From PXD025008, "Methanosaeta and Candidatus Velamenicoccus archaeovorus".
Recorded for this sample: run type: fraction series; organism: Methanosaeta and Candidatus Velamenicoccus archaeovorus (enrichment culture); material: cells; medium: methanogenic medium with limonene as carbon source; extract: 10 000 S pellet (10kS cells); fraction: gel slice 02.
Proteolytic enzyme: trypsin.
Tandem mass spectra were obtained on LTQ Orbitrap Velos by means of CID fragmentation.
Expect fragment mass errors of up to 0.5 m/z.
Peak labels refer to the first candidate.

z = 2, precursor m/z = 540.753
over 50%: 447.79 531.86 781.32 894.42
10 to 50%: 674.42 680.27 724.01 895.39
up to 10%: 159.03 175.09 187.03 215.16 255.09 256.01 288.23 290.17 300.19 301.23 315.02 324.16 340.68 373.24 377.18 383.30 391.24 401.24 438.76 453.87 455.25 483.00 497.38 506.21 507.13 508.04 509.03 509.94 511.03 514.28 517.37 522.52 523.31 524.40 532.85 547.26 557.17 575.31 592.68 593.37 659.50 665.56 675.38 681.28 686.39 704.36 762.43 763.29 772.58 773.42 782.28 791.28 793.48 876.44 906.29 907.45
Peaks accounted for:
- y7++, 447.79
- precursor-H2O++, 531.86
- y7, 894.42
- y6, 781.32
- y5, 680.27
- y7 isotope, 895.39
- y7-H2O++, 438.76
- y6 isotope, 782.28
- b3, 300.19
- b4, 401.24
- b2, 187.03
- y4, 506.21
- y3, 377.18
- a2, 159.03
- y5 isotope, 681.28
- y6++, 391.24
- b4-H2O, 383.30
- y2, 290.17
- y5++, 340.68
- b6, 704.36
- y4 isotope, 507.13
- a5, 547.26
- b8, 906.29
- b7, 791.28
- b8 isotope, 907.45
Rank 1: SVLTC[+71.0371]ESDR
Match probability: 0.99
Elemental formula: C42H73N13O18S
Monoisotopic mass: 1079.4917 Da
Intensity explained: 80%
Bonds covered: 7 of 8
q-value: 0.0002
Neutral mass: 1079.491 Da
Order not fixed by the main ion series: S1-V2